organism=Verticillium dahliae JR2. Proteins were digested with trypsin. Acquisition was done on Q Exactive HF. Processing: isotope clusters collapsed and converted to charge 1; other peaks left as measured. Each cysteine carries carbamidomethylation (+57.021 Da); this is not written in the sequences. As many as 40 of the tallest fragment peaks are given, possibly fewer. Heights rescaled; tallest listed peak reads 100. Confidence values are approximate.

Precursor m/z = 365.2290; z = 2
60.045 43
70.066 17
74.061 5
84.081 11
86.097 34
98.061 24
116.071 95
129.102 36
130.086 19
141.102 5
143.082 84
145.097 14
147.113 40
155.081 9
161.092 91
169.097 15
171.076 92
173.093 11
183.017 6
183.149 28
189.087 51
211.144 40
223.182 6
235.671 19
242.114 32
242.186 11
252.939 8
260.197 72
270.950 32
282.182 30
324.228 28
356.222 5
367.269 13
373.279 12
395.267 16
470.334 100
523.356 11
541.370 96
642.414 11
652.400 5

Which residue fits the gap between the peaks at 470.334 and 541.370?
They sit 71.036 apart, and that matches alanine (A) (residue mass 71.037).

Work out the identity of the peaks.
60.045 a(1)
70.066 imm(P)
74.061 imm(T)
84.081 imm(K-17)
86.097 imm(L/I)
129.102 y(1)-18
130.086 y(1)-17
141.102 int(AP-28)
145.097 int(TA-28)
147.113 y(1)
155.081 int(TA-18)
161.092 a(2)
169.097 int(AP)
171.076 b(2)-18
173.093 int(TA)
183.149 int(PI-28)
189.087 b(2)
211.144 int(PI)
235.671 y(4)(2+)
242.114 b(3)-18
242.186 y(2)-18
260.197 y(2)
282.182 int(API)
324.228 int(PIL)
356.222 prec-18(2+)
373.279 y(3)
395.267 int(APIL)
470.334 y(4)
541.370 y(5)
642.414 y(6)

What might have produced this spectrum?
STAPILK
Assignment confidence: 99%

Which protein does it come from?
nitric oxide dioxygenase (BJF96_g9975, A0A2J8EPV9), residues 47 to 53 (not unique: other genes encoding it, 1).